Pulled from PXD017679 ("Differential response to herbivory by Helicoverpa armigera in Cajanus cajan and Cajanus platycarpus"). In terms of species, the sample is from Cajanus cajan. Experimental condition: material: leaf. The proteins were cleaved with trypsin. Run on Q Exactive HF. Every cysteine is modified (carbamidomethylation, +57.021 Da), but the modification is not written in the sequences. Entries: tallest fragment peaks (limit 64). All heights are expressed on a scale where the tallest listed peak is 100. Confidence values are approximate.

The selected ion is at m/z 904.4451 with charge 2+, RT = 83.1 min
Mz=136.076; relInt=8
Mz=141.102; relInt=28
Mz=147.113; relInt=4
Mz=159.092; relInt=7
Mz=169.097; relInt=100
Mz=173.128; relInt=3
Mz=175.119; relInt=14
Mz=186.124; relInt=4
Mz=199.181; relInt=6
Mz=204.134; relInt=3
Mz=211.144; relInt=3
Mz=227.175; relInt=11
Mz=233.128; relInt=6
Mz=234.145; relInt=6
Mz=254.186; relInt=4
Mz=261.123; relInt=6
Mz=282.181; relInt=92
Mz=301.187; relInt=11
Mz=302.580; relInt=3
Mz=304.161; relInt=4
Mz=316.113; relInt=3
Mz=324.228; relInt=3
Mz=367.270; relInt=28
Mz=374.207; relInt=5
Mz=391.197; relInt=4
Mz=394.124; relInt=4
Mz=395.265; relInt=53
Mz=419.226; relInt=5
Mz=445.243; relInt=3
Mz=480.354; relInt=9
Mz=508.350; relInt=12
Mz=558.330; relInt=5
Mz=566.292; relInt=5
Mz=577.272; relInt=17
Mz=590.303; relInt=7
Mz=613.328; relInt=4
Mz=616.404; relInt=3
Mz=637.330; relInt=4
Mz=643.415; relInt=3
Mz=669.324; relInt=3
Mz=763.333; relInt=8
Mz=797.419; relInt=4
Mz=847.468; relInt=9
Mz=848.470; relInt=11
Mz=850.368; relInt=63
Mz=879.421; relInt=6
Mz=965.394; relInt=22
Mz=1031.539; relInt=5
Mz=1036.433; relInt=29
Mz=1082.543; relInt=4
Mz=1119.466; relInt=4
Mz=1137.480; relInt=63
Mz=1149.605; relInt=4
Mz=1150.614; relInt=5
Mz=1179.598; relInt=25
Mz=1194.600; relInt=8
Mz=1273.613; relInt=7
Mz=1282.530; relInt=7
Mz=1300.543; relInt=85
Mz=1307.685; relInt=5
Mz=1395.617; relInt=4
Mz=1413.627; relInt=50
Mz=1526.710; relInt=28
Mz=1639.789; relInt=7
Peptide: PAILLYTADSGESWER [confident]
PTMs: none | Precursor mass error: -1.8 ppm | Bonds covered: 12 of 15 | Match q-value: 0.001 | Protein match: Photosystem II stability/assembly factor (KK1_022022, A0A151TMX0) | Protein's organism: Cajanus cajan | Measured neutral mass: 1806.876 Da
Fragment matches:
- immonium Y, 136.076
- a2, 141.102
- immonium W, 159.092
- b2, 169.097
- y1, 175.119
- IL-CO internal, 199.181
- IL internal, 227.175
- a3, 254.186
- b3, 282.181
- y2, 304.161
- a4, 367.270
- b4, 395.265
- a5, 480.354
- b5, 508.350
- y4, 577.272
- y6, 763.333
- y7, 850.368
- y8, 965.394
- y9, 1036.433
- y10-H2O, 1119.466
- y10, 1137.480
- y11-H2O, 1282.530
- y11, 1300.543
- y12-H2O, 1395.617
- y12, 1413.627
- y13, 1526.710
- y14, 1639.789